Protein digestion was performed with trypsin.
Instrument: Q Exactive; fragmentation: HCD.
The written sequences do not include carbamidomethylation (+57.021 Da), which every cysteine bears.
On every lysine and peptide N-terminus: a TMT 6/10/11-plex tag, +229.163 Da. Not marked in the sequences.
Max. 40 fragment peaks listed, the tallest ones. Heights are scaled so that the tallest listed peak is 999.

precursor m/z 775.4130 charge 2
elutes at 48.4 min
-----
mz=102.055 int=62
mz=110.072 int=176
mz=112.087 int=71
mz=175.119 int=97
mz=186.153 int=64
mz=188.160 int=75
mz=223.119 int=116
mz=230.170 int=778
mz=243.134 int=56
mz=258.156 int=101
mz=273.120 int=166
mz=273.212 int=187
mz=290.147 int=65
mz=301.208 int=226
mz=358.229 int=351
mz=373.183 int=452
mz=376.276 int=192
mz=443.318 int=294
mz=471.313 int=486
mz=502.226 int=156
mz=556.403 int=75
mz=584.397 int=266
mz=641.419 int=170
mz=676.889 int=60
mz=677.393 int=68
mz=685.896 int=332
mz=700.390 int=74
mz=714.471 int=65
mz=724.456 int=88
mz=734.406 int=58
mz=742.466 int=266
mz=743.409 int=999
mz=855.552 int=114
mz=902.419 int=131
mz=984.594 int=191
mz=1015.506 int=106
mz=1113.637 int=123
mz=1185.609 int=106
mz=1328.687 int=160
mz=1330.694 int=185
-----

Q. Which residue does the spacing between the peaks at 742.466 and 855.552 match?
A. Subtraction gives 113.086, which matches the residue mass of leucine or isoleucine (L/I) (113.084).

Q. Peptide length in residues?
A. The peptide is 12 residues long.

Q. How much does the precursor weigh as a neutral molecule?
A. Evaluating 2 × (m/z − 1.00728) gives 1548.811 Da.

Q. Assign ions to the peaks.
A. 102.055 (immonium E); 112.087 (immonium R-NH3); 230.170 (intact tag); 273.120 (y2-NH3); 273.212 (a1); 290.147 (y2); 301.208 (b1); 358.229 (b2); 373.183 (y3-CH4SO); 443.318 (a3); 471.313 (b3); 502.226 (y4-CH4SO); 556.403 (a4); 584.397 (b4); 641.419 (b5); 714.471 (a6); 724.456 (b6-H2O); 742.466 (b6); 743.409 (precursor-CH4SO^2); 855.552 (b7); 902.419 (y8-CH4SO); 984.594 (b8); 1015.506 (y9-CH4SO); 1113.637 (b9); 1185.609 (y11-CH4SO)

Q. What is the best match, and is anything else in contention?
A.
#1 AGLLGTLEEM(ox)RD (confidence 99%)

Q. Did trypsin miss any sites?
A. Missed cleavages: 1; C-terminal to R11.

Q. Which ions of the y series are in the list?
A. y2.